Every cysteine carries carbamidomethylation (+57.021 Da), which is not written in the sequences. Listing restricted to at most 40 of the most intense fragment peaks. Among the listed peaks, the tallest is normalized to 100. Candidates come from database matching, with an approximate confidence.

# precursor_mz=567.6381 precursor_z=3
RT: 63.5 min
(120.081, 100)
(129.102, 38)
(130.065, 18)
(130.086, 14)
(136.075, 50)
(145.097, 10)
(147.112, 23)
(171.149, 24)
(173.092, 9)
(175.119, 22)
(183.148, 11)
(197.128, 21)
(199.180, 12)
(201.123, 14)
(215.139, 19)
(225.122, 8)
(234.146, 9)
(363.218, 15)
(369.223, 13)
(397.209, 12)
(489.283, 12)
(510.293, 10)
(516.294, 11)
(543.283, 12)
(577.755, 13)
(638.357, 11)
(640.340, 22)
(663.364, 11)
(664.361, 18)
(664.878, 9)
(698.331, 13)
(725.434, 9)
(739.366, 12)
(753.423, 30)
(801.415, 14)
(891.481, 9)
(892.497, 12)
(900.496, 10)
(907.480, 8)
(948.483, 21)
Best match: TAVRDPIFYQLYSK
ID confidence: 99%
Also possible: nothing close
Mods: none
Elemental formula: C80H121N19O22
Precursor error: -0.5 ppm
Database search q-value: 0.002
Neutral mass: 1699.892 Da
Cleavage: one end was not made by the enzyme
Fragment assignments: imm F = 120.081, y1-H2O = 129.102, y1-NH3 = 130.086, imm Y = 136.075, a2 = 145.097, y1 = 147.112, b2 = 173.092, y2 = 234.146, y3 = 397.209, y4 = 510.293, b5 = 543.283, y5 = 638.357, b6 = 640.340, a7 = 725.434, b7 = 753.423, y6 = 801.415, b8 = 900.496, y7 = 948.483

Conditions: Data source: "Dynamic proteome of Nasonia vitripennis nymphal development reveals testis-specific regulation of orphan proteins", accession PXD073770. The origin of the sample is Nasonia vitripennis. Proteolysis: trypsin. The instrument used was Q Exactive HF.